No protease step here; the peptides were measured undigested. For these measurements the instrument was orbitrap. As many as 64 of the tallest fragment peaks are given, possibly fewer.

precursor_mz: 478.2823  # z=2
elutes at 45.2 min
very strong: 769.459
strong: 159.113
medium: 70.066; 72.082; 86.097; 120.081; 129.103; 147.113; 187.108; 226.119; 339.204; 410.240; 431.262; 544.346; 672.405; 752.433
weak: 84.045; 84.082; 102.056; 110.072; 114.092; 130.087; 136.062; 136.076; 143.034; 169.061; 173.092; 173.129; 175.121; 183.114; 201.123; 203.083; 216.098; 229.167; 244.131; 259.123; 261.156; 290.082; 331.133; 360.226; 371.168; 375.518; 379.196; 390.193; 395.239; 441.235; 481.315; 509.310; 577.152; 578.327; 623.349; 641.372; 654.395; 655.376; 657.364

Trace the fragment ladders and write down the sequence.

A neutral mass of 954.550 Da follows from the precursor at m/z 478.2823 with charge 2+.

y ladder (C-terminus first), start = water + proton (19.018):
y1 147.113: +128.095 = K
y2 261.156: +114.043 = N
y3 360.226: +99.070 = V
y4 431.262: +71.036 = A
y5 544.346: +113.084 = L/I
y6 672.405: +128.059 = Q
y7 769.459: +97.054 = P
From the final y ion to the whole peptide (MH+): 186.10 = tentatively W, or S + V, order unknown

These steps get as far as [186.10 Da]PQLAVNK, leaving the gaps open. Each L may be isoleucine.

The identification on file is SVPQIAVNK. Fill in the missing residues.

- SV: calculated 186.100, observed 186.10
Peptide mass: 954.550 Da (calculated).

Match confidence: 99%
Peak identities: imm. P 70.066, imm. V 72.082, imm. Q-NH3 84.045, imm. K-NH3 84.082, imm. L/I 86.097, y1-H2O 129.103, y1-NH3 130.087, y1 147.113, a2 159.113, b2 187.108, int. PQ 226.119, y2-NH3 244.131, y2 261.156, int. PQI 339.204, y3 360.226, int. PQIA 410.240, y4 431.262, int. PQIAV 509.310, y5 544.346, b6-H2O 578.327, int. PQIAVN 623.349, y6-NH3 655.376, y6 672.405, y7-NH3 752.433, y7 769.459